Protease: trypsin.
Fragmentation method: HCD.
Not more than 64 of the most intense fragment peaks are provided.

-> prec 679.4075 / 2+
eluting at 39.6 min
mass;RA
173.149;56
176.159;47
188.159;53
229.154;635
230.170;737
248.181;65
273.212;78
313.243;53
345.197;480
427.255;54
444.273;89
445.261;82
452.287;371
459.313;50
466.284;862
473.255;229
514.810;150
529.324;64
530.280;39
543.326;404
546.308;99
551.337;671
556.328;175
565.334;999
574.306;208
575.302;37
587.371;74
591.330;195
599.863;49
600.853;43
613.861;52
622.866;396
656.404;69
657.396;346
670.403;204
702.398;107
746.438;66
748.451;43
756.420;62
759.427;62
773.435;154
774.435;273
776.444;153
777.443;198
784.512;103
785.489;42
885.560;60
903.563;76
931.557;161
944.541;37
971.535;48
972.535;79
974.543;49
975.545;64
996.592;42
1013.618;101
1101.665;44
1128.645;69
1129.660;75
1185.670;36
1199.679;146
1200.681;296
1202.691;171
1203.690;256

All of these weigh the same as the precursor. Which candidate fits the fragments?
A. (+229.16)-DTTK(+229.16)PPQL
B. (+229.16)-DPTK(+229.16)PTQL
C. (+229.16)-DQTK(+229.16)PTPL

Final answer: C, (+229.16)-DQTK(+229.16)PTPL. Looking at matched b and y ions, we get 3 for A, 3 for B and 14 for C.

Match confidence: very strong, 99%
Fragment assignments: 565.33 is b6++, 466.28 is b4++, 230.17 is tag ion, 229.15 is y2, 345.20 is b1, 473.26 is b2, 574.31 is b3, 670.40 is precursor-H2O++, 556.33 is b6-H2O++, 931.56 is b4, 514.81 is b5++, 784.51 is y5, 1013.62 is y7, 546.31 is a3, 445.26 is a2, 903.56 is a4, 1129.66 is b6, 587.37 is internal QTK(+229.16), 885.56 is y6, 427.26 is y4, 613.86 is b7++, 459.31 is internal TK(+229.16), 1101.67 is a6, 996.59 is y7-NH3